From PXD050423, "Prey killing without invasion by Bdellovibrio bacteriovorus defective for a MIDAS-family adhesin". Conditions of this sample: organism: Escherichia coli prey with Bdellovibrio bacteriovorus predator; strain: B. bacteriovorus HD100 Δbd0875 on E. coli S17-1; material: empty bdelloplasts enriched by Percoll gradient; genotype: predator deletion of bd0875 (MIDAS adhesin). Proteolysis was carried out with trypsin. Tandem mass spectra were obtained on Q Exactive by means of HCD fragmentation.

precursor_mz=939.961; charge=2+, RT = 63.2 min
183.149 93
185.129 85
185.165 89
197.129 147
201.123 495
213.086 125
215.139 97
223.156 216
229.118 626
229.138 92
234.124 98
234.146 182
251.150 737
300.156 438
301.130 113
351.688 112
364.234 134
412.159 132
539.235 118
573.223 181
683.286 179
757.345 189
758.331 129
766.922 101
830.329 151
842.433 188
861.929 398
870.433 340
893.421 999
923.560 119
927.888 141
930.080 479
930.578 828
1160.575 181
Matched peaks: 539.235 [y4]; 683.286 [y6 +GS]; 893.421 [y8 +PL]; 229.118 [b2 +DL]; 300.156 [b3 +A]; 1160.575 [y11-CH4SO]; 201.123 [a2]
Best candidate: DLALNQAM(ox)IPLGSC(cam)TMK (90%)
PTMs: oxidation on M8 and carbamidomethylation on C14; Chemical formula: C78H135N21O26S3; Calculated monoisotopic mass: 1877.9049 Da; Explained intensity: 35%; Backbone bonds with an ion: 5 of 16; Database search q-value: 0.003; Neutral mass: 1877.907 Da